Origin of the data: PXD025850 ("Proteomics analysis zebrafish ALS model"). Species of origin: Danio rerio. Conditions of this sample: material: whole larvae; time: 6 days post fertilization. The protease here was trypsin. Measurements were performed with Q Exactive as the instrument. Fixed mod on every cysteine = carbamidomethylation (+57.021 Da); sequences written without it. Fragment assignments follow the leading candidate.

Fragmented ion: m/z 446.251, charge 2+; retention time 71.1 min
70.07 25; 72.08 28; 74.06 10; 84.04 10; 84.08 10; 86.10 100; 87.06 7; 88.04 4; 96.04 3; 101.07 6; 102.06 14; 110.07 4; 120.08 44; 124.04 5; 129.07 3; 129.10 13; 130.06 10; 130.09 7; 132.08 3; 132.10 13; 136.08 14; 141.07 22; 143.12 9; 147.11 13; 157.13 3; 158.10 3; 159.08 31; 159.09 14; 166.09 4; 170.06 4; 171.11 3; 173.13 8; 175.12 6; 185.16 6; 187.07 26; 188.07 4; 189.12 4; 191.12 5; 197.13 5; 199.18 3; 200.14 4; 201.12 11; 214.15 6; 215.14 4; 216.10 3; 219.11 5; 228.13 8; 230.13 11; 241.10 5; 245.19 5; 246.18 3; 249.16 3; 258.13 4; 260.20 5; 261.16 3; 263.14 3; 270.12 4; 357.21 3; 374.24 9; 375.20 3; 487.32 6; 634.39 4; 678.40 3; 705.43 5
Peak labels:
mz,ion
147.11,y_1 +K
260.20,y_2 +L
374.24,y_3 +N
487.32,y_4 +I
634.39,y_5 +F
705.43,y_6 +A
187.07,b_2 +GE
129.10,y_1-H2O
130.09,y_1-NH3
357.21,y_3-NH3
159.08,a_2
191.12,int AF-CO
200.14,int IN-CO
219.11,int AF
228.13,int IN
261.16,int FI
375.20,int FIN
84.04,imm E-H2O
84.08,imm K-NH3
86.10,imm L/I
87.06,imm N
102.06,imm E
120.08,imm F
188.07,b_2+i
Candidate: GEAFINLK
Probability correct: 99%
Formula: C41H66N10O12; Measured neutral mass: 890.487 Da; Residues whose order the peaks leave open: G1-E2